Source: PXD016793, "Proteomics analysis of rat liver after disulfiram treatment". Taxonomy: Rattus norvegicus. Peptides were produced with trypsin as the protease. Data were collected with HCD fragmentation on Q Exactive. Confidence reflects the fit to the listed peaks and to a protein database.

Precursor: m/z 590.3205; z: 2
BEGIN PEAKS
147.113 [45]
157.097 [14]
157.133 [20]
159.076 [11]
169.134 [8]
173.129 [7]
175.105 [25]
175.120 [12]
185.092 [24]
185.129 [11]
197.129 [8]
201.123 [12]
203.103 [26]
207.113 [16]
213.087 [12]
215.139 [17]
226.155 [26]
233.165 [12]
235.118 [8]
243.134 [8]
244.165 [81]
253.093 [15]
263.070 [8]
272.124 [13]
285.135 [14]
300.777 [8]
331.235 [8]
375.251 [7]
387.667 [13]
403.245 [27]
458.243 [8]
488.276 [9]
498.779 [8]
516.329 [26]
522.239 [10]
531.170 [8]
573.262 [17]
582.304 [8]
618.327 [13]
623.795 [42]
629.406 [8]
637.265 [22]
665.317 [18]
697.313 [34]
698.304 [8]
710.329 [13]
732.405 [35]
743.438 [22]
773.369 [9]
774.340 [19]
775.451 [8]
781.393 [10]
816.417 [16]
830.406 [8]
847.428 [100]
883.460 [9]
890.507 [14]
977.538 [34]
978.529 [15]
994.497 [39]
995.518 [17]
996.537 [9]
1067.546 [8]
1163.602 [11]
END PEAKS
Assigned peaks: 147.113: y1, 175.105: a2, 185.092: b2-H2O, 203.103: b2, 272.124: b3-H2O, 331.235: y3, 629.406: y6, 743.438: y7, 890.507: y8, 977.538: y9
Interpretation: TTSFNANLALK
Chance of being right: 0.99
Formula: C52H86N14O17 | Intensity explained: 19% | Backbone bonds with an ion: 6 of 10 | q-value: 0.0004 | From protein: Complement component C9 (C9, Q62930) | Protein's organism: Rattus norvegicus | Precursor neutral mass: 1178.626 Da | Residues whose order the peaks leave open: A6-L8, A9-L10
Further peaks fit a co-eluting peptide: RVFITDDFHDM(ox)MPK (3+), giving 244.165: y2, 403.245: b3, 516.329: b4, 522.239: y4, 637.265: y5, 732.405: b6, 847.428: b7, 994.497: b8